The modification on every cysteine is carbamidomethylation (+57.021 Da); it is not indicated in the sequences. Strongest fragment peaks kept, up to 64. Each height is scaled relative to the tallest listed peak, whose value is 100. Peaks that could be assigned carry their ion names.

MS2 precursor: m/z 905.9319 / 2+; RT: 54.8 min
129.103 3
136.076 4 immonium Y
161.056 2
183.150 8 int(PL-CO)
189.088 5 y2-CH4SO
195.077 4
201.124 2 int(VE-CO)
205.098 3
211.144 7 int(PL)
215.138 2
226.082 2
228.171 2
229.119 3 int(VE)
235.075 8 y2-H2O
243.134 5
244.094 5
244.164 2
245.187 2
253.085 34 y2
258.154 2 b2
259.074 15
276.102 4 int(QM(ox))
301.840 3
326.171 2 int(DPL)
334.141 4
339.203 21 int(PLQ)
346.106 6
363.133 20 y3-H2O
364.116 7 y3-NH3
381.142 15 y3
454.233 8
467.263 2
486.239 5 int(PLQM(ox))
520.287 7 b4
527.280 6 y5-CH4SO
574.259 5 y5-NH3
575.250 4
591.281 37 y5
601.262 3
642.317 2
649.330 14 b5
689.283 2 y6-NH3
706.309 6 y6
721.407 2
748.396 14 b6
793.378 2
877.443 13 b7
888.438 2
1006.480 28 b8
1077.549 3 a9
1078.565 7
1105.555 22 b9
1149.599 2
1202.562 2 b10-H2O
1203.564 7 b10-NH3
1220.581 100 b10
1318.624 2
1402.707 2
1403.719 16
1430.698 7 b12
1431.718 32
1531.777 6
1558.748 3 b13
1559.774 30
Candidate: TRYVEVEEVDPLQM(ox)S, very high, 99%
Formula: C77H123N19O29S; Theoretical neutral mass: 1809.8455 Da; Precursor error: +2.1 ppm; Backbone bonds with an ion: 10 of 14; Species: Sordaria macrospora; Neutral mass: 1809.849 Da; Order not shown by the fragments: T1-R2, Y3-V4, P11-L12, M14-S15

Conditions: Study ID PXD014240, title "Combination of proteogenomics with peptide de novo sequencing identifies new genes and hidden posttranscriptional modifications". Source organism: Sordaria macrospora. Sample conditions: strain: R19027 (wild type); genotype: wild type; genome: PRJNA391581; material: mycelium; time: 7 days; medium: BMM liquid medium; method: trypsin digestion, pH 8. The digest was prepared with trypsin.